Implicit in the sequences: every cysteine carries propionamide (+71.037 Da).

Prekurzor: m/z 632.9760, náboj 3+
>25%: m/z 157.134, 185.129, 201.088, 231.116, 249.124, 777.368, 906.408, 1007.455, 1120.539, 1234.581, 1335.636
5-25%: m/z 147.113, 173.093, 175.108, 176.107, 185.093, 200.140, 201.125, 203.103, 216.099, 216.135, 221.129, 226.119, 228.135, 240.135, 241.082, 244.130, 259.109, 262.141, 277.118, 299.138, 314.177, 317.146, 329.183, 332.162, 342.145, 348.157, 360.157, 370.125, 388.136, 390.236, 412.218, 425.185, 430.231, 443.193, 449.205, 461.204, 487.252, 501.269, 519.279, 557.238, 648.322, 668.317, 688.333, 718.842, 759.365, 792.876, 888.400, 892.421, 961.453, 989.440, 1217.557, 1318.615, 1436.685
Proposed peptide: IAEFTTNLTEEEEKS[Formyl]K (fairly high)
Modifications: formylation on S15; Molecular formula: C81H129N19O33; Precursor error: +3.2 ppm; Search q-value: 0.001; Protein: Myosin-9 (MYH9, P35579); Taxon: Homo sapiens; Neutral mass: 1895.906 Da; Order taken from the database: E3-F4, N7-L8
Peak annotations: 147.11 [y1+] | 262.14 [y2+] | 390.24 [y3+] | 519.28 [y4+] | 648.32 [y5+] | 906.41 [y7+] | 1007.46 [y8+] | 1234.58 [y10+] | 1335.64 [y11+] | 668.32 [y11++] | 1436.69 [y12+] | 718.84 [y12++] | 892.42 [y15++] | 185.13 [b2+] | 244.13 [y2-H2O+] | 501.27 [y4-H2O+] | 888.40 [y7-H2O+] | 989.44 [y8-H2O+] | 1217.56 [y10-NH3+] | 1318.62 [y11-NH3+] | 759.37 [b7-H2O+] | 157.13 [a2+] | 173.09 [int. AE-CO] | 175.11 [int. TT-CO] | 185.09 [int. TT-H2O] | 200.14 [int. NL-CO] | 201.09 [int. AE] | 203.10 [int. TT] | 216.10 [int. TN] | 221.13 [int. FT-CO] | 228.14 [int. NL] | 231.12 [int. FT-H2O] | 249.12 [int. FT] | 259.11 [int. EF-H2O] | 277.12 [int. EF] | 299.14 [int. TTN-H2O] | 317.15 [int. TTN] | 329.18 [int. TNL] | 348.16 [int. AEF] | 370.13 [int. EEE-H2O] | 388.14 [int. EEE] | 430.23 [int. TTNL] | 449.21 [int. AEFT]

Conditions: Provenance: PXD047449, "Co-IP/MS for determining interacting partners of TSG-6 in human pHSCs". In terms of species, the sample is from Homo sapiens. Experimental condition: material: primary hepatic stellate cells; treatment: recombinant His-tagged TSG-6; time: 2 h; extract: anti-His tag co-immunoprecipitation. Protease for the digest: trypsin. Acquisition details: instrument Orbitrap Fusion, fragmentation HCD.